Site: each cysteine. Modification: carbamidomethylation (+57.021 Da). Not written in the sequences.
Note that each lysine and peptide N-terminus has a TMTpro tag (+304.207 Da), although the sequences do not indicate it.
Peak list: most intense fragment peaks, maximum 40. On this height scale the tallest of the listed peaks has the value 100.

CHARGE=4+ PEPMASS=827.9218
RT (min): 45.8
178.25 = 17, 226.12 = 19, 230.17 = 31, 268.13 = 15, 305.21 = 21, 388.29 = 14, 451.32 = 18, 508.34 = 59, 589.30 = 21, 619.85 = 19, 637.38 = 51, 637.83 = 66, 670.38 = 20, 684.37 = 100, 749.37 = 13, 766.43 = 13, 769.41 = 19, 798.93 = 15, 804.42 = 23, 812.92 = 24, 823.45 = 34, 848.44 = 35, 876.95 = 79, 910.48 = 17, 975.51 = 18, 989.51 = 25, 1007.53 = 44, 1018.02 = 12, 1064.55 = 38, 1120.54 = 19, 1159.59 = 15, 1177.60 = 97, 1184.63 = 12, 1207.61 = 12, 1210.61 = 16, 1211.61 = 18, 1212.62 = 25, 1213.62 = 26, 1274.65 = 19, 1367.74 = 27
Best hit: GESGNKGEP[Oxidation]GSAGPQGPP[Oxidation]GPSGEEGK
ID confidence: 75%
Lower-ranked matches: something else (prob. 25%)
Precursor neutral mass: 3307.658 Da
Explained peaks:
226.12  internal PQ
268.13  internal GPP[Oxidation]
305.21  whole tag
451.32  y1
508.34  y2
589.30  y9++
619.85  b7++
637.38  y3
637.83  y10++
684.37  b8++
749.37  b5
766.43  y4
769.41  b10++
812.92  b11++
823.45  y5
848.44  b12++
876.95  b13++
910.48  y6
989.51  b15++
1007.53  y7
1018.02  b16++
1064.55  y8
1159.59  y9-H2O
1177.60  y9
1274.65  y10
1367.74  b8

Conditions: The sample was sourced from Homo sapiens. The study asks whether the natural product sanglifehrin A, which targets the collagen chaperone cyclophilin B, reduces collagen secretion by activated myofibroblasts. The secreted proteins of TGF-beta1-stimulated IMR-90 lung fibroblasts, with and without sanglifehrin A, were profiled by TMT-labelled quantitative proteomics. Each run holds a fraction of one multiplexed pool. Conditions of this sample: strain: IMR-90; material: lung fibroblast culture supernatant (secretome); method: TMT multiplexed, Orbitrap Fusion Lumos; extract: tryptic peptides. Enzymatic digestion was performed using trypsin.